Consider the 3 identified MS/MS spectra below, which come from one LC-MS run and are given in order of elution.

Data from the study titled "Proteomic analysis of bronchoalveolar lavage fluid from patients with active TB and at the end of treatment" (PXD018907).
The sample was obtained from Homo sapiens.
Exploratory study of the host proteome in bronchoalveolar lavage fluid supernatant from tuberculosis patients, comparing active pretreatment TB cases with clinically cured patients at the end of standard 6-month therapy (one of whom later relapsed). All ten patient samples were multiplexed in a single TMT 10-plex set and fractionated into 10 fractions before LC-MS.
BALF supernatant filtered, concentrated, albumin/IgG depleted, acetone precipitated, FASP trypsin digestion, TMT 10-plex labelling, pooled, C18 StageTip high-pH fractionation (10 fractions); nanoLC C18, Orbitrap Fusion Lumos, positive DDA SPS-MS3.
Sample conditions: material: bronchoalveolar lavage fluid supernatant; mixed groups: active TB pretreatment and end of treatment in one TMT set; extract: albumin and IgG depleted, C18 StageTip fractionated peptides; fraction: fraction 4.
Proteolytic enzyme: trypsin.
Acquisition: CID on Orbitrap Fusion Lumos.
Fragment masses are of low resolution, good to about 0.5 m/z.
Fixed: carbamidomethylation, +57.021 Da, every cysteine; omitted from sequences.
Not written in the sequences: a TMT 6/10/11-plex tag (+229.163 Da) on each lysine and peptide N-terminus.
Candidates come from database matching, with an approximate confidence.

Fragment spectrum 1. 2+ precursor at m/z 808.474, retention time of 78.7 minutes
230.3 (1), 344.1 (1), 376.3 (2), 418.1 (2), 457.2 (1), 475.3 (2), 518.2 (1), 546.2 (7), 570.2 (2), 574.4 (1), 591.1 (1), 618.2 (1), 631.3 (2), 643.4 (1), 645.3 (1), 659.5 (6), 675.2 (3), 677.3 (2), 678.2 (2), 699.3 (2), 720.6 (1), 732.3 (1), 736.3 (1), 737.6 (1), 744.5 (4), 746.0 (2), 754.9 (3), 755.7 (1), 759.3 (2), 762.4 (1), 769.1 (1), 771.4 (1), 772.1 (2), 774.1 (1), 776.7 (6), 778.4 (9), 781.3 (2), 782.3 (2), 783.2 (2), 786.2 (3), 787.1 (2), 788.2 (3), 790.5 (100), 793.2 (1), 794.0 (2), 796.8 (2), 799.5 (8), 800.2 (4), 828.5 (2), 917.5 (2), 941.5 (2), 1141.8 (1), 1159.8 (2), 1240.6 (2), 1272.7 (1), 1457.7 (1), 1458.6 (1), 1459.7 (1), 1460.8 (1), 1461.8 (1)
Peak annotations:
| m/z | ion |
|---|---|
| 376.3 | y1+ |
| 675.2 | y5+ |
| 699.3 | b4+ |
| 788.2 | y6+ |
| 799.5 | prec-H2O++ |
| 917.5 | y7+ |
Best hit: NILEEIGGGQK
ID confidence: 90%
Formula: C65[13C]8H124N16[15N]2O22
Calculated mass: 1614.9347 Da
Share of listed intensity explained: 9%
Observed mass: 1614.933 Da

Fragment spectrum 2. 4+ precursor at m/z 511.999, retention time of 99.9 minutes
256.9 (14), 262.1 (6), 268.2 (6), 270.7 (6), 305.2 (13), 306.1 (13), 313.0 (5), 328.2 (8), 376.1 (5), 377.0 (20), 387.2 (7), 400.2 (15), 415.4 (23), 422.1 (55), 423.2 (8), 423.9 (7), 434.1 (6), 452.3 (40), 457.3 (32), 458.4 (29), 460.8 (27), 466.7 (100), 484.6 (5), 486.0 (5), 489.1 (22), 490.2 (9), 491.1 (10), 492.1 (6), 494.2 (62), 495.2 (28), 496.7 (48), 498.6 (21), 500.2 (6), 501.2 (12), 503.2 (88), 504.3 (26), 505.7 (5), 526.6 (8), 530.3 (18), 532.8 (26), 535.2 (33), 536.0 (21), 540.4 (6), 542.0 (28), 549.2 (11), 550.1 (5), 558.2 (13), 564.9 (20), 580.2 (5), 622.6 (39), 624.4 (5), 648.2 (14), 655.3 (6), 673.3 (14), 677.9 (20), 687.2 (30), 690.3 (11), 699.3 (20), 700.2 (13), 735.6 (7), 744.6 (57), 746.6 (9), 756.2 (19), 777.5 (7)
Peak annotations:
| m/z | ion |
|---|---|
| 262.1 | y2+ |
| 268.2 | y4++ |
| 400.2 | b2+ |
| 422.1 | y3+ |
| 423.2 | y3+ M+1 |
| 457.3 | b3+ |
| 503.2 | b8++ |
| 535.2 | y4+ |
| 558.2 | b4+ |
| 564.9 | y9++ |
| 622.6 | y10++ |
| 648.2 | y5+ |
| 655.3 | b5-H2O+ |
| 673.3 | b5+ |
| 687.2 | y11++ |
| 699.3 | b11++ |
| 744.6 | y12++ |
| 756.2 | b12++ |
Best hit: GLGTDEDSLIEIICSR with a calcium ion in place of two protons (+37.947 Da) (unlocalised)
ID confidence: 90%
Observed mass: 2043.967 Da

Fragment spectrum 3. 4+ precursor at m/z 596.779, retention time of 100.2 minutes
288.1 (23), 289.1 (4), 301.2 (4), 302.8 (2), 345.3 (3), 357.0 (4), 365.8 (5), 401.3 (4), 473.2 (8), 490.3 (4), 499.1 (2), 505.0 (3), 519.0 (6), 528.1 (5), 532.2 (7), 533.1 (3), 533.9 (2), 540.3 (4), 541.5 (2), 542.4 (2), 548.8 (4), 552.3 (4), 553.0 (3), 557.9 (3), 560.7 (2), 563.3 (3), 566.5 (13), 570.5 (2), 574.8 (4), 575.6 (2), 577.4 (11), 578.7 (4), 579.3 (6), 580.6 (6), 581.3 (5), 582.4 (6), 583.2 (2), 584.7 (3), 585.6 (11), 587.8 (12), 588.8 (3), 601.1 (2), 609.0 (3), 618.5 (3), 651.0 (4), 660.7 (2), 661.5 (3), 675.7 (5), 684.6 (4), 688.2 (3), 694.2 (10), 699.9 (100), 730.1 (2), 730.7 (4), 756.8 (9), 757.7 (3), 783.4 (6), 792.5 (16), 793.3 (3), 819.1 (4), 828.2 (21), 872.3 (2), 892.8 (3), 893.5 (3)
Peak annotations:
| m/z | ion |
|---|---|
| 288.1 | y2+ |
| 473.2 | b2+ |
| 532.2 | y4+ |
| 533.1 | y4+ M+1 |
| 699.9 | y12++ or b17+++ |
| 756.8 | y13++ |
| 792.5 | y14++ |
| 828.2 | y15++ |
Best hit: DQQEAALVDMVNDGVEDLR, carrying a calcium ion in place of two protons (+37.947 Da) at an undetermined site
ID confidence: 90%
Observed mass: 2383.087 Da